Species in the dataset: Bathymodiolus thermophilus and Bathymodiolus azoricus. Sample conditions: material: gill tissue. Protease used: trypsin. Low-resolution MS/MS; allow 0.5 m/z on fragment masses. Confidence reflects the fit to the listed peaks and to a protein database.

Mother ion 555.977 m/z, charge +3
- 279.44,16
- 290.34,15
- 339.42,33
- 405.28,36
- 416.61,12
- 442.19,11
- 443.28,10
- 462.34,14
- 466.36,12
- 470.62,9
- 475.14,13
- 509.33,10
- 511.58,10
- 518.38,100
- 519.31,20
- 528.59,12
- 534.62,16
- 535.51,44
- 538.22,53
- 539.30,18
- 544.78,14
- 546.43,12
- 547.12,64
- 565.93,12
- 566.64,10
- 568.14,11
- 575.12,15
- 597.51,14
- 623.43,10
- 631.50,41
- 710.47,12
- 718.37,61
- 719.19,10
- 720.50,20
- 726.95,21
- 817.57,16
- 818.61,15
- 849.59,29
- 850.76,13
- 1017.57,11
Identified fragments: 290.34 = y2; 405.28 = y3; 475.14 = b9^2; 509.33 = y9^2 or b10-18^2; 518.38 = y4; 519.31 = y4 isotope; 565.93 = b11-18^2; 575.12 = b11^2; 631.50 = y5 or b12^2; 718.37 = y6; 719.19 = y6 isotope; 726.95 = y13^2; 817.57 = y7; 849.59 = b8; 850.76 = b8 isotope; 1017.57 = y9
Top candidate: VNPLQPSIVSIIDDR
Assignment confidence: very strong
Modified residues: none
Molecular formula: C73H124N20O24
Monoisotopic mass: 1664.9097 Da
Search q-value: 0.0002
Measured neutral mass: 1664.909 Da
Stretches of unproven order: V1-N2, P3-P6, S7-I8, S10-I11, D14-R15